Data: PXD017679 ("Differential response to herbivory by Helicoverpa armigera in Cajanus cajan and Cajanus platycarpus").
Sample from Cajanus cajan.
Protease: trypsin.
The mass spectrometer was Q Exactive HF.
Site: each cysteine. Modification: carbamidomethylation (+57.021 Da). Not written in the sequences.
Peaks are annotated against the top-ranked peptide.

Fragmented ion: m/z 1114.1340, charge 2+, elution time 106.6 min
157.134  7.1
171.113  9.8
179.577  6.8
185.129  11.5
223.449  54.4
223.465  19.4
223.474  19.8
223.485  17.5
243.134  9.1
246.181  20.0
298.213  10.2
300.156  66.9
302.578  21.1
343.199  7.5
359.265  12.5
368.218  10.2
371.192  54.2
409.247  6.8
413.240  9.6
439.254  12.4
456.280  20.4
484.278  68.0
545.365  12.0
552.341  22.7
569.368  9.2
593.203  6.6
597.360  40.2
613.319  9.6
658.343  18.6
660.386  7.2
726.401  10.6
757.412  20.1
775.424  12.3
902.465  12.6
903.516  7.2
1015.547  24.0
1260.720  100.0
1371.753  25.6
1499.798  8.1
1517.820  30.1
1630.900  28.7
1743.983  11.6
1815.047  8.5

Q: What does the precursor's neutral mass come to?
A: By the relation M = (m/z − 1.00728) × 2, M is 2226.253 Da.

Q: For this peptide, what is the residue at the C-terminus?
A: K, lysine.

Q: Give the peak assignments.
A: 246.181 = y2 +VK, 359.265 = y3 +L, 545.365 = y5 +SV, 775.424 = y7 +DD, 903.516 = y8 +K, 1260.720 = y11 +PFI, 1517.820 = y13 +EQ, 1630.900 = y14 +L, 1743.983 = y15 +L, 171.113 = b2 +LG, 300.156 = b3 +E, 413.240 = b4 +L, 484.278 = b5 +A, 597.360 = b6 +L, 757.412 = y7-H2O, 1371.753 = y12-NH3, 1499.798 = y13-H2O, 456.280 = a5, 569.368 = a6, 157.134 = internal LA-CO, 185.129 = internal LA, 243.134 = internal EL, 298.213 = internal LAL, 371.192 = internal LEQ

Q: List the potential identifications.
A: LGELALLEQPFIKDDSVLVK [secure, 99%]